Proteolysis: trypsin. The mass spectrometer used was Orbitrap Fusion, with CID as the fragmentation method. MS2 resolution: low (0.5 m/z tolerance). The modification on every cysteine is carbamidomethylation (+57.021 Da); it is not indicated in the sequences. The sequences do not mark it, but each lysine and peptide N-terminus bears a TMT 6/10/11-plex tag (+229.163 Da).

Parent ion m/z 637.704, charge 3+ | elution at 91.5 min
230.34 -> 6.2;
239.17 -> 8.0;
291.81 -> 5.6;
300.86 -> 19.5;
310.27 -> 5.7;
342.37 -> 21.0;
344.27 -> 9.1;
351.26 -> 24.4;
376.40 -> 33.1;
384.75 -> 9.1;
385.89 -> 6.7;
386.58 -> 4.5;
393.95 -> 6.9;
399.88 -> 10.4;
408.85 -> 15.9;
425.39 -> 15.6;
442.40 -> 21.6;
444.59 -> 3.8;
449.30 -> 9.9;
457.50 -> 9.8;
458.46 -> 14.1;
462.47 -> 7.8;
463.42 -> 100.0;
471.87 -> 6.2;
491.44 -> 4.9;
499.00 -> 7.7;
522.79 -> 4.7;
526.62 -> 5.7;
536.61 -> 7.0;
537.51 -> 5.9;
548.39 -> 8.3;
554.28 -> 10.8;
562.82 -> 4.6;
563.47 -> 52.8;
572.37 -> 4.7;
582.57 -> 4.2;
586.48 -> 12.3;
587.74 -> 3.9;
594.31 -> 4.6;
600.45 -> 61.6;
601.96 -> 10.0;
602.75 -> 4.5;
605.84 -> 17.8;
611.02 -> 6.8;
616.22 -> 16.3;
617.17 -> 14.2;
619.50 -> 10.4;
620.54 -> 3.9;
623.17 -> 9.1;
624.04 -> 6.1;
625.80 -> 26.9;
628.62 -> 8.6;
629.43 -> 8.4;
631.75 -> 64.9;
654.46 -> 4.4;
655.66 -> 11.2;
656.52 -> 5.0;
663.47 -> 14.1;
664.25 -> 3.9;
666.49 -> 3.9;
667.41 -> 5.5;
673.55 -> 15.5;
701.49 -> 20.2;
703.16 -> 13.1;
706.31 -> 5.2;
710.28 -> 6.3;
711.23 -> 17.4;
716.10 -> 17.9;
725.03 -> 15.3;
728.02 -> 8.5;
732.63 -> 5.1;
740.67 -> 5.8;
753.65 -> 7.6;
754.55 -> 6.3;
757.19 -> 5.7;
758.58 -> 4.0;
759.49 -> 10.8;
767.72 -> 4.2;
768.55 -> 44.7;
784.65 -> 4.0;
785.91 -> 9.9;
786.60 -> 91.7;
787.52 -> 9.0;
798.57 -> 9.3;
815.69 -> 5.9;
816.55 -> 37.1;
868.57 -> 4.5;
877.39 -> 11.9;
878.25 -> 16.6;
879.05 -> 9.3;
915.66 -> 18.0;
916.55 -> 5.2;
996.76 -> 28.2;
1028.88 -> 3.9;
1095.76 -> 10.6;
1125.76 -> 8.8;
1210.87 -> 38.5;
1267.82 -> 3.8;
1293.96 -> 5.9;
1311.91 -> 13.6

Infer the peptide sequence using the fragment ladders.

A precursor at m/z 637.704 with charge 3+ means a neutral mass of 1910.090 Da.

The y series goes from the C-terminus, and its starting value is water plus a proton (19.018):
y1 376.40: +357.38 = K(+229.16)
y2 463.42: +87.02 = S
y3 600.45: +137.03 = H
y4 701.49: +101.04 = T
y5 816.55: +115.06 = D
y6 915.66: +99.11 = V
y8 1125.76: +210.10 = possibly L/I + P
MH+ - last y ion: 785.34 = residues left unassigned

b series, reading in from the N-terminus, initial value a proton (1.007):
b1 344.27: +343.26 = N with the terminal +229.16
b2 457.50: +113.23 = L/I
b3 586.48: +128.98 = E
b4 673.55: +87.07 = S
b5 786.60: +113.05 = L/I
b7 996.76: +210.16 = possibly L/I + P
b8 1095.76: +99.00 = V
b9 1210.87: +115.11 = D
b10 1311.91: +101.04 = T
The last b ion falls 581.18 short of MH+ minus water, which corresponds to residues left unassigned

Putting the steps together: NLESL<210.16>VDTHSK. This is not a full sequence. Leu and Ile weigh the same, so both are written L.

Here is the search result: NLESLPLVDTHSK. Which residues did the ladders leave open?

210.16 = PL (calculated 210.137)
Calculated mass 1910.088 Da; observed 1910.090 Da.

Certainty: 0.99
Labelled peaks:
376.40	y(1)
463.42	y(2)
600.45	y(3)
300.86	y(3)^2
701.49	y(4)
816.55	y(5)
408.85	y(5)^2
915.66	y(6)
458.46	y(6)^2
1125.76	y(8)
563.47	y(8)^2
663.47	y(10)^2
728.02	y(11)^2
784.65	y(12)^2
344.27	b(1)
457.50	b(2)
586.48	b(3)
673.55	b(4)
786.60	b(5)
442.40	b(6)^2
996.76	b(7)
499.00	b(7)^2
1095.76	b(8)
548.39	b(8)^2
1210.87	b(9)
605.84	b(9)^2
1311.91	b(10)
725.03	b(11)^2
582.57	y(3)-18
798.57	y(5)-18
716.10	b(11)-18^2
759.49	b(12)-18^2
758.58	a(5)
768.55	b(12)^2 or b(5)-18
631.75	parent-18^3
787.52	b(5) M+1
916.55	y(6) M+1